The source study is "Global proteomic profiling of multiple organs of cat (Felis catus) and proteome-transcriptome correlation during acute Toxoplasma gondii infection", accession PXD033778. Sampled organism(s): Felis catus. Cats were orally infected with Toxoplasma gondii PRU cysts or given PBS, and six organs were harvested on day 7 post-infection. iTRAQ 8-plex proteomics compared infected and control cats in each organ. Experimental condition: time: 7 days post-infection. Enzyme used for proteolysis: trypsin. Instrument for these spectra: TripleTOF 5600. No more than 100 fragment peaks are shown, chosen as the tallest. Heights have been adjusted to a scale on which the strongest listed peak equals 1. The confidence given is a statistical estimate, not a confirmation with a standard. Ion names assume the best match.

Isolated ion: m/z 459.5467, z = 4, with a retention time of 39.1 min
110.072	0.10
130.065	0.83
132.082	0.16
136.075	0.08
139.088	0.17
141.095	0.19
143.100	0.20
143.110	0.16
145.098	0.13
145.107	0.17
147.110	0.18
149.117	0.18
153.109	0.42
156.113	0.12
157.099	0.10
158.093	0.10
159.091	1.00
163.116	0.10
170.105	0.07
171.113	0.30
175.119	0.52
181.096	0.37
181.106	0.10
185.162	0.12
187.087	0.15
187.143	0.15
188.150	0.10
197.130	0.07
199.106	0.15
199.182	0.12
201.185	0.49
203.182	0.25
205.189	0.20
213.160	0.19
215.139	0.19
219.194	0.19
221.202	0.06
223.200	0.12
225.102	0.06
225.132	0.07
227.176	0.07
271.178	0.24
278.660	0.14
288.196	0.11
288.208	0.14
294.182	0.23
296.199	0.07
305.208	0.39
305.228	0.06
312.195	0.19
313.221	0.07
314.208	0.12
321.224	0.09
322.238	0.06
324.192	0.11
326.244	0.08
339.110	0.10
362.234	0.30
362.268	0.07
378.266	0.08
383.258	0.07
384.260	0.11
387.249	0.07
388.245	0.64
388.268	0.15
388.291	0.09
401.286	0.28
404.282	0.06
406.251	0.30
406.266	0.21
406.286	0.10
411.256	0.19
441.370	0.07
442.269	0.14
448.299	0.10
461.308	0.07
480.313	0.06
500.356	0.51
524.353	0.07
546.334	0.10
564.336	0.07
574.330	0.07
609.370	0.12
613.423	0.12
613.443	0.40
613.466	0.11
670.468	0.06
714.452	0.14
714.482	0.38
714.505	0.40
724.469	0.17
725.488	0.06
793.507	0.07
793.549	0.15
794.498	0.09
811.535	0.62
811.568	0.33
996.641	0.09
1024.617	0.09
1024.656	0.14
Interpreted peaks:
mz,ion
175.119,y1
288.208,y2
401.286,y3
500.356,y4
613.443,y5
714.482,y6
811.535,y7
406.266,b1
1024.656,b3
158.093,y1-NH3
271.178,y2-NH3
384.260,y3-NH3
794.498,y7-NH3
613.423,y8-H2O 2+
574.330,b2-H2O
378.266,a1
564.336,a2
996.641,a3
296.199,int TLV-H2O
314.208,int TLV
326.244,int LVI
159.091,Imm-W
Ranked matches: {"[+304.2054]-TWK[+304.2054]PTLVILR": "very high, 99%"}
Chemical formula: C73[13C]14H147N21[15N]2O19; Calculated mass: 1834.1654 Da; Mass error: -4.2 ppm; Bond coverage: 8 of 9; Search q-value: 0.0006; Protein match: Actin-related protein 2/3 complex subunit (ARPC1B, A0ABI7WC40); Position in protein: 69-78; Order not shown by the fragments: W2-K3